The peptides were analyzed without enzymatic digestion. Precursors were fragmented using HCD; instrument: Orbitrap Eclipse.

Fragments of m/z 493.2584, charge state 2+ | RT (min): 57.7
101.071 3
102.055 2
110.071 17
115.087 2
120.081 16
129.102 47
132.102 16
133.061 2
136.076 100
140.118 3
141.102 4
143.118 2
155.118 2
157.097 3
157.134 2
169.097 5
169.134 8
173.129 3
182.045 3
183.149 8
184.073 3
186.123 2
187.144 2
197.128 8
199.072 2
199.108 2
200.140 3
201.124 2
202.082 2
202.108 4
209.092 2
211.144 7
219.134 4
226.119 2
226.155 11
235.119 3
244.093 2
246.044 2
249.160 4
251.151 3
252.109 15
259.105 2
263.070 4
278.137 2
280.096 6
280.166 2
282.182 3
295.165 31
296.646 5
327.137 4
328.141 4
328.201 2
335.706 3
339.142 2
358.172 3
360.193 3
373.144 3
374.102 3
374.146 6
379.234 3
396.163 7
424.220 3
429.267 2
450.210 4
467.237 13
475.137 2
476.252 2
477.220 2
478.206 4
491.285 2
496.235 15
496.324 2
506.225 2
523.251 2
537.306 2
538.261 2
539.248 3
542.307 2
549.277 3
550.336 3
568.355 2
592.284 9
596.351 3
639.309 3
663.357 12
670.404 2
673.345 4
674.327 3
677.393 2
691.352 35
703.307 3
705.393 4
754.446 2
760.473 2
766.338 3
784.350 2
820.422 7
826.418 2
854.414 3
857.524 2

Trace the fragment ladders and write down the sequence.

The precursor m/z of 493.2584 at charge 2+ translates to a neutral mass of 984.502 Da.

y ladder from the C-terminus, baseline water + proton = 19.018:
y1 132.102: +113.084 = L/I
y2 295.165: +163.063 = Y
y4 491.285: +196.120 = tentatively P + V, order unknown
The gap from the last y ion to the whole peptide (MH+) is 494.22, which corresponds to an unread stretch

For the b series, read from the N-terminus and start from a proton (1.007):
b2 252.109: +251.102 = tentatively H + N, order unknown
b3 339.142: +87.033 = S
b4 396.163: +57.021 = G
b6 592.284: +196.121 = tentatively P + V, order unknown
b7 691.352: +99.068 = V
b8 854.414: +163.062 = Y
MH+ - H2O - last b ion: 113.08 = L/I

Between the cleavages of b 396.163 and y 491.285, by the precursor mass: 99.07 = V
Between the cleavages of b 592.284 and y 491.285, by the precursor mass: 97.05 = P

Partial sequence: {251.102}SGVPVYL. I and L are not distinguished.

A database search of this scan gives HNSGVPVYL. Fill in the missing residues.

251.102 = HN (calculated 251.102)
Peptide mass: 984.503 Da (calculated).

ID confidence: 99%
Fragment ions: imm(Y) at 136.076; internal GV-CO at 129.102; b7 at 691.352; y2 at 295.165; imm(H) at 110.071; y1 at 132.102; b2 at 252.109; a7 at 663.357; b6 at 592.284; internal VP-CO at 169.134; internal VP at 197.128; b4 at 396.163; b6 2+ at 296.646; b5-NH3 at 478.206; b7-H2O at 673.345; b7-NH3 at 674.327; b8 at 854.414; internal GV at 157.097; internal NSGV at 358.172; internal PVY at 360.193; internal NS-H2O at 184.073; b3 at 339.142; internal NSG at 259.105; b5-H2O at 477.220; y4 at 491.285; internal NS at 202.082; a8 at 826.418